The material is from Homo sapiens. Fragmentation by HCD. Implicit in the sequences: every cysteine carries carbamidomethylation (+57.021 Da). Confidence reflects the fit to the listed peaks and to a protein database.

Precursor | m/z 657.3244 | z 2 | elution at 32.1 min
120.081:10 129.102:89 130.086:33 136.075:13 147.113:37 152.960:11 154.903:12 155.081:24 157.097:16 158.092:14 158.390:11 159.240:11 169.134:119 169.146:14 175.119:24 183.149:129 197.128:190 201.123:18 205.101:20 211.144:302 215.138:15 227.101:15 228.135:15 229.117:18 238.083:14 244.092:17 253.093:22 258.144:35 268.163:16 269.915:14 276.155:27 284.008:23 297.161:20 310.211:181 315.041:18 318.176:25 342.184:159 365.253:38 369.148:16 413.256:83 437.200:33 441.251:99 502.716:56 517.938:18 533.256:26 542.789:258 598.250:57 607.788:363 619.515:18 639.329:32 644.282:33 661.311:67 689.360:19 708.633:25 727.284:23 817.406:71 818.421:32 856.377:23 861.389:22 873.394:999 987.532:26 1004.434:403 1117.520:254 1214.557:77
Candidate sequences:
- VPLMPDQQEEK, probability 99%
Mods: none
Theoretical neutral mass: 1312.6333 Da
Bonds covered: 8 of 10
Protein: Kinesin-like protein KIF6 (KIF6, Q6ZMV9)
Protein positions: 628-638
Order not fixed by the main ion series: P5-D6, Q8-E9
Marked peaks: y1-H2O at 129.102, y1-NH3 at 130.086, y1 at 147.113, a2 at 169.134, internal-PL-CO at 183.149, b2 at 197.128, internal-PL at 211.144, internal-DQ at 244.092, y2-H2O at 258.144, y2 at 276.155, b3 at 310.211, internal-PLM at 342.184, a4 at 413.256, y7 2+ at 437.200, b4 at 441.251, y8 2+ at 502.716, y4 at 533.256, internal-PDQQE at 598.250, y10 2+ at 607.788, y5-NH3 at 644.282, y5 at 661.311, internal-PDQQEE at 727.284, y7-NH3 at 856.377, y7 at 873.394, y8 at 1004.434, y9 at 1117.520, y10 at 1214.557